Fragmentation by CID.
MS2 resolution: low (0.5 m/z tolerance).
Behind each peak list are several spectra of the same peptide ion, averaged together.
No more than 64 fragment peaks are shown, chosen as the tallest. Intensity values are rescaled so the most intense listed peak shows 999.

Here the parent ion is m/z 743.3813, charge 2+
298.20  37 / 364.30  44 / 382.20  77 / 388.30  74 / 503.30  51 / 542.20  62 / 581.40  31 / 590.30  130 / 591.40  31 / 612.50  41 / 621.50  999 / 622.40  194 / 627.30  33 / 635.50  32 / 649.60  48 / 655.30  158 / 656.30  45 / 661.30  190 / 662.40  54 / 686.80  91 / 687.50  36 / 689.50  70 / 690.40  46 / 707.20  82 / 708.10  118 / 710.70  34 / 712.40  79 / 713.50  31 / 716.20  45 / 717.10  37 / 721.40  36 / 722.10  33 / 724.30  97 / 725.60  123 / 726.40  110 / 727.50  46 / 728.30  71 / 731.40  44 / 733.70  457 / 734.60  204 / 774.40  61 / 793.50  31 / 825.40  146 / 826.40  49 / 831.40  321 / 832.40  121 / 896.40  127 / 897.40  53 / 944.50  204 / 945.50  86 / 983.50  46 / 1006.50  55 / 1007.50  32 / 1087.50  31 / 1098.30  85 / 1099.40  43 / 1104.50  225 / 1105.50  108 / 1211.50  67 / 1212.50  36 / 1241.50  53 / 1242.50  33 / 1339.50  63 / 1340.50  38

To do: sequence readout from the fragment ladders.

The precursor appears at m/z 743.3813 with charge 2+; its neutral mass is 1484.748 Da.

Take water plus a proton (19.018) as the start and read the y series from the C-terminus:
y? 388.30: +369.28 = a gap of unknown composition
y? 503.30: +115.00 = D
y? 590.30: +87.00 = S
y? 661.30: +71.00 = A
y? 774.40: +113.10 = L/I
y? 831.40: +57.00 = G
y? 944.50: +113.10 = L/I
y? 1104.50: +160.00 = possibly C + G (order not shown)
Step from the last y ion to MH+: 381.26 = a gap of unknown composition

b fragments, read from the N-terminus, starting with one proton (1.007):
b? 382.20: +381.19 = a gap of unknown composition
b? 542.20: +160.00 = possibly C + G (order not shown)
b? 655.30: +113.10 = L/I
b? 712.40: +57.10 = G
b? 825.40: +113.00 = L/I
b? 896.40: +71.00 = A
b? 983.50: +87.10 = S
b? 1211.50: +228.00 = possibly D + L/I, or E + V, or M + P, or N + N (order not shown)
b? 1339.50: +128.00 = K/Q
Mass difference, last b ion to MH+ minus H2O: 128.24 = K/Q

The complement of y 388.30 lies 113.04 from b 1211.50: L/I

Combined: <gap 381.19><gap 160.00>LGLASDL(K/Q)(K/Q). These steps give only the mass of each gap. L is written for L/I.

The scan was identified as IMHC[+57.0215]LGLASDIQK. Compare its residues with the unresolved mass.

- IMH: calculated 381.183, observed 381.19
- C[+57.0215]: calculated 160.031, observed 160.00
Its calculated mass is 1484.748 Da, and the precursor gives 1484.748.

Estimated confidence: 99%
Labelled peaks: b3-H2O at 364.30; b3 at 382.20; y3 at 388.30; y4 at 503.30; b4 at 542.20; y5 at 590.30; y5 isotope at 591.40; y11++ at 621.50; a5 at 627.30; b5 at 655.30; b5 isotope at 656.30; y6 at 661.30; y6 isotope at 662.40; y12++ at 686.80; b6 at 712.40; b6 isotope at 713.50; y7 at 774.40; b7 at 825.40; b7 isotope at 826.40; y8 at 831.40; y8 isotope at 832.40; b8 at 896.40; b8 isotope at 897.40; y9 at 944.50; y9 isotope at 945.50; b9 at 983.50; y10-NH3 at 1087.50; y10 at 1104.50; y10 isotope at 1105.50; b11 at 1211.50; b11 isotope at 1212.50; b12 at 1339.50; b12 isotope at 1340.50